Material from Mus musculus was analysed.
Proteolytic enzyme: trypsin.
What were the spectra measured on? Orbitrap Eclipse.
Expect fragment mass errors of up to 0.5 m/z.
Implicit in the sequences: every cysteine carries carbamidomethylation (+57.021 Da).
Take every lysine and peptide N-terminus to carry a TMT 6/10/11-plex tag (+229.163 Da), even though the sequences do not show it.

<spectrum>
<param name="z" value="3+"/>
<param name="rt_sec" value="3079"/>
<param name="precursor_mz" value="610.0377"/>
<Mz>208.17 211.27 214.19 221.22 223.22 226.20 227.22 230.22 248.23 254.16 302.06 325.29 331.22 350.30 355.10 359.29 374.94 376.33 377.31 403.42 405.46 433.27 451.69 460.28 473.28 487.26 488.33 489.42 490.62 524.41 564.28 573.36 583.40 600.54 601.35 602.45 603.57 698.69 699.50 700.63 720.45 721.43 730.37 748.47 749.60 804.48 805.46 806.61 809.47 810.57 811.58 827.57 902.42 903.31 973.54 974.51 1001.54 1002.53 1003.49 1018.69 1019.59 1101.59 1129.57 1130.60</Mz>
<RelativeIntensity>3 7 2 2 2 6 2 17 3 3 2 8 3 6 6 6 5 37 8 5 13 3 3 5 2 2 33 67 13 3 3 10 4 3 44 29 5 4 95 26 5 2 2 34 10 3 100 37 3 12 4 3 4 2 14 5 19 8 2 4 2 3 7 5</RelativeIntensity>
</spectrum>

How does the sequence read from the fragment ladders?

Neutral precursor mass: 1827.091 Da, from m/z 610.0377 at charge 3+.

For the y series, read from the C-terminus and start from water plus a proton (19.018):
y1 376.33: +357.31 = K(+229.16)
y2 489.42: +113.09 = L/I
y3 602.45: +113.03 = L/I
y4 699.50: +97.05 = P
y5 827.57: +128.07 = Q
MH+ exceeds the last y ion by 1000.53, corresponding to unidentified residues

The b ions, taken from the N-terminus, build up from a proton (1.007):
b2 488.33: +487.32 = maybe E + E, after taking off the terminal +229.16
b3 601.35: +113.02 = L/I
b4 748.47: +147.12 = F
b5 805.46: +56.99 = G
b6 902.42: +96.96 = P
b7 1001.54: +99.12 = V
b8 1129.57: +128.03 = Q

These singly charged ions give only part of the sequence: <487.32>LFGPVQPLLK. I and L are not distinguished.

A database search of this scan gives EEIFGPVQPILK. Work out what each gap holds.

487.32 Da is [+229.1629]-EE, whose residues add up to 487.248.
Calculated mass 1827.091 Da; observed 1827.091 Da.

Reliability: 99%
Assigned peaks: 376.33 is y1, 489.42 is y2, 602.45 is y3, 699.50 is y4, 350.30 is y4++, 827.57 is y5, 488.33 is b2, 601.35 is b3, 748.47 is b4, 805.46 is b5, 902.42 is b6, 1001.54 is b7, 1129.57 is b8, 810.57 is y5-NH3, 405.46 is y5-H2O++, 583.40 is b3-H2O, 730.37 is b4-H2O, 331.22 is a1, 460.28 is a2, 573.36 is a3, 720.45 is a4, 973.54 is a7, 377.31 is y1 isotope, 603.57 is y3 isotope, 700.63 is y4 isotope, 749.60 is b4 isotope, 806.61 is b5 isotope, 811.58 is y5-NH3 isotope, 903.31 is b6 isotope, 1002.53 is b7 isotope, 1130.60 is b8 isotope